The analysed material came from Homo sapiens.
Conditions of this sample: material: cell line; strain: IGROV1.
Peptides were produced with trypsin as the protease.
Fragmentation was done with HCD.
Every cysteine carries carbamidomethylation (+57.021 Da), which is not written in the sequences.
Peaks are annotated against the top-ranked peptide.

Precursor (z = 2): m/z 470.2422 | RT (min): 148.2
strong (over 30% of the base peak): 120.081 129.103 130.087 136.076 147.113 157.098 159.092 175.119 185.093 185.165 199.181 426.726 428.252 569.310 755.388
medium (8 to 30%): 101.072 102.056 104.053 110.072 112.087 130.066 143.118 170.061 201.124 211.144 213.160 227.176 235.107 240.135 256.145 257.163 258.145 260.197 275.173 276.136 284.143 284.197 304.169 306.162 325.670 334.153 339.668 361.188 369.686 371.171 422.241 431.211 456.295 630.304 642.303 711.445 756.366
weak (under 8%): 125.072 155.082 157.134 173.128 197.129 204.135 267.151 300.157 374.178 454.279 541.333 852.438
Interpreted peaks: 147.113 -> y(1), 275.173 -> y(2), 422.241 -> y(3), 569.310 -> y(4), 755.388 -> y(5), 852.438 -> y(6), 426.726 -> y(6)^2, 185.093 -> b(2), 371.171 -> b(3), 129.103 -> y(1)-H2O, 130.087 -> y(1)-NH3, 257.163 -> y(2)-H2O, 258.145 -> y(2)-NH3, 369.686 -> y(5)-NH3^2, 157.098 -> a(2), 256.145 -> internal PW-CO, 276.136 -> internal FQ, 284.143 -> internal PW, 431.211 -> internal PWF, 101.072 -> immonium Q, 120.081 -> immonium F, 159.092 -> immonium W
Best hit: SPWFFQK
Assignment confidence: 0.99
Mods: none | Chemical formula: C48H62N10O10 | Calculated monoisotopic mass: 938.4650 Da | Precursor error: +5.1 ppm | Share of listed intensity explained: 53% | Bond coverage: 6 of 6 | From protein: Constitutive coactivator of peroxisome proliferator-activated receptor gamma (FAM120B, Q96EK7) | Taxon: Homo sapiens | Residues whose order the peaks leave open: none